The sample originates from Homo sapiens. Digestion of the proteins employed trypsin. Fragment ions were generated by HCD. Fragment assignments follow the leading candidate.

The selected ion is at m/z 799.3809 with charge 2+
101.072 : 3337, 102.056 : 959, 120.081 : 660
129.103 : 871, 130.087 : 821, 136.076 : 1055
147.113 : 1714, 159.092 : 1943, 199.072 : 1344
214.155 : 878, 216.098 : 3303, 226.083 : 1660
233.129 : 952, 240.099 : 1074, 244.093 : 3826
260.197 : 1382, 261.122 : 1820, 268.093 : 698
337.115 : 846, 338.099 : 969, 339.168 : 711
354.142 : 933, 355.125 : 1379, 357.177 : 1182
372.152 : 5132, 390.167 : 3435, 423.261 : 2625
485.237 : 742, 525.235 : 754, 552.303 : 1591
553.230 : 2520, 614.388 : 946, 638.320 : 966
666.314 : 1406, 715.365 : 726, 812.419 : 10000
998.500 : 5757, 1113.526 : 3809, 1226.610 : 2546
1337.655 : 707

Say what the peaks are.
- y1 +K, 147.113
- y2 +L, 260.197
- y3 +Y, 423.261
- y4 +E, 552.303
- y5 +Y, 715.365
- y6 +P, 812.419
- y7 +W, 998.500
- y8 +D, 1113.526
- y9 +L, 1226.610
- b2 +NE, 244.093
- b3 +Q, 372.152
- b4 +L, 485.237
- y1-H2O, 129.103
- y1-NH3, 130.087
- y10-NH3, 1337.655
- b2-H2O, 226.083
- b3-H2O, 354.142
- b3-NH3, 355.125
- a2, 216.098
- internal PY-CO, 233.129
- internal PY, 261.122
- internal QLD, 357.177
- internal PYE, 390.167
- internal PYEY, 553.230
- internal PYEYL, 666.314
- imm(Q), 101.072
- imm(E), 102.056
- imm(Y), 136.076
- imm(W), 159.092

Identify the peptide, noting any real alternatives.
NEQLDWPYEYLK
Probability correct: 0.99
Lower-ranked matches: none

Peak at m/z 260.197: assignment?
m/z 260.197, ion y2, the last 2 residues (LK), charge 1+.

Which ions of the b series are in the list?
b2, b3 and b4.

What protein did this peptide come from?
Polyunsaturated fatty acid lipoxygenase ALOX12 (ALOX12, P18054), residues 642 to 653.